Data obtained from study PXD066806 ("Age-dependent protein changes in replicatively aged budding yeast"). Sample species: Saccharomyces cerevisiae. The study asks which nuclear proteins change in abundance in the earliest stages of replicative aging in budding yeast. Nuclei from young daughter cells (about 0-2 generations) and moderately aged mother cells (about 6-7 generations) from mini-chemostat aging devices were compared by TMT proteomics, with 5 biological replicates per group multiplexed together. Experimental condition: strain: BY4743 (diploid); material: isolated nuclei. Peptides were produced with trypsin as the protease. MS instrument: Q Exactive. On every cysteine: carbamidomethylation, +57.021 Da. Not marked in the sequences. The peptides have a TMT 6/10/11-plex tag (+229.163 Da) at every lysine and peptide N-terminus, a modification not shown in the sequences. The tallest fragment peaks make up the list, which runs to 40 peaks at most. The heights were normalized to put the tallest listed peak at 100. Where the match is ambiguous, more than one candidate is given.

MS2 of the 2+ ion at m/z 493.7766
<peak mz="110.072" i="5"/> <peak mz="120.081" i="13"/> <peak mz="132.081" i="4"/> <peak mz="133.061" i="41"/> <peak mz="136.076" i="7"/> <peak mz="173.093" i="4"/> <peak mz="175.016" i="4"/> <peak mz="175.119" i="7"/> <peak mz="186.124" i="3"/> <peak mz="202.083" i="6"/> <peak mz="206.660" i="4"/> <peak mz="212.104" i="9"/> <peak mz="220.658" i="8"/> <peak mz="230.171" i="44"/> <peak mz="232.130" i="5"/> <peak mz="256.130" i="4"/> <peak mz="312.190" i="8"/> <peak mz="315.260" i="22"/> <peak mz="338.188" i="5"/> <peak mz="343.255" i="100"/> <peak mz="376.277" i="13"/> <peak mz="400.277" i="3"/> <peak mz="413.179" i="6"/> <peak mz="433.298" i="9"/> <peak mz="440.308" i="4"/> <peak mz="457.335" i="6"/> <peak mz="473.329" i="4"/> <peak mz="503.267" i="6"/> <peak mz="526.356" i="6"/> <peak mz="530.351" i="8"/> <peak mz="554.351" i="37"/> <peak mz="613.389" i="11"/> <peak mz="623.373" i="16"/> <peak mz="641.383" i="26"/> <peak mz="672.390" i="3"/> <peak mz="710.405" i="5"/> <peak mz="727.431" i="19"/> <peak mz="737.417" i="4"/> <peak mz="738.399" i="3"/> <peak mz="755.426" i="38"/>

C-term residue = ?
N, asparagine.

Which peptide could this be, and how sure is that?
LPNSNVN - 99%

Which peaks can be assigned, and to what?
m/z 133.061: y1
m/z 202.083: internal NS
m/z 212.104: internal PN
m/z 230.171: tag ion
m/z 232.130: y2
m/z 315.260: a1
m/z 343.255: b1
m/z 413.179: internal PNSN
m/z 440.308: b2
m/z 526.356: a3
m/z 554.351: b3
m/z 613.389: a4
m/z 623.373: b4-H2O
m/z 641.383: b4
m/z 727.431: a5
m/z 737.417: b5-H2O
m/z 738.399: b5-NH3
m/z 755.426: b5

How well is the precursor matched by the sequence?
That is an error of -0.9 ppm, since the calculated m/z is 493.7771.